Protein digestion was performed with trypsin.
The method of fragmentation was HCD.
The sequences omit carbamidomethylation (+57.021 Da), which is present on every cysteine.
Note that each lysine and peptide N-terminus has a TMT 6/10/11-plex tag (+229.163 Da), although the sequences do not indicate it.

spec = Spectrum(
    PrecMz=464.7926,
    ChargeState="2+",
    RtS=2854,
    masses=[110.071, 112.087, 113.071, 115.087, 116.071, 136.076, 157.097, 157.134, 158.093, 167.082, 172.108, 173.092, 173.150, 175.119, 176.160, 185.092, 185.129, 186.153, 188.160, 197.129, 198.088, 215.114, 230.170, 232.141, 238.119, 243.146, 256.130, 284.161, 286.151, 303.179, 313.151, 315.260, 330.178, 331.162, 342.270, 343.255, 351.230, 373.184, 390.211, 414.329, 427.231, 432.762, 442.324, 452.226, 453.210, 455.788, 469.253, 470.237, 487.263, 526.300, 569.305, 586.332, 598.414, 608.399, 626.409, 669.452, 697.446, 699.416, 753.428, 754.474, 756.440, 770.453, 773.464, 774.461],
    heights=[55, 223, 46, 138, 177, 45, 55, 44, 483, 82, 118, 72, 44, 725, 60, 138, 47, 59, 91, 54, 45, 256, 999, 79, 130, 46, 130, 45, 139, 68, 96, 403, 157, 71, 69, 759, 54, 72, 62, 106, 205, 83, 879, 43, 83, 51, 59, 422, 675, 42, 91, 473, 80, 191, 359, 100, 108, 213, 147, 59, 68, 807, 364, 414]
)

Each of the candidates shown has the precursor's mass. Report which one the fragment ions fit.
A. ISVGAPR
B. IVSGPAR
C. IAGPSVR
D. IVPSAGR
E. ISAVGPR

IVPSAGR, candidate D. Compare the matched b and y ions: 4 for A, 6 for B, 4 for C, 11 for D and 4 for E.

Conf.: very strong, 99%
Interpreted peaks:
| m/z | ion |
|---|---|
| 112.087 | imm R-NH3 |
| 157.097 | int PS-CO |
| 158.093 | y1-NH3 |
| 167.082 | int PS-H2O |
| 175.119 | y1 |
| 185.092 | int PS |
| 197.129 | int VP |
| 215.114 | y2-NH3 |
| 230.170 | tag ion |
| 232.141 | y2 |
| 238.119 | int PSA-H2O |
| 256.130 | int PSA |
| 284.161 | int VPS |
| 286.151 | y3-NH3 |
| 303.179 | y3 |
| 313.151 | int PSAG |
| 315.260 | a1 |
| 343.255 | b1 |
| 373.184 | y4-NH3 |
| 390.211 | y4 |
| 414.329 | a2 |
| 442.324 | b2 |
| 455.788 | precursor-H2O²⁺ |
| 469.253 | y5-H2O |
| 470.237 | y5-NH3 |
| 487.263 | y5 |
| 569.305 | y6-NH3 |
| 586.332 | y6 |
| 598.414 | a4 |
| 608.399 | b4-H2O |
| 626.409 | b4 |
| 669.452 | a5 |
| 697.446 | b5 |
| 754.474 | b6 |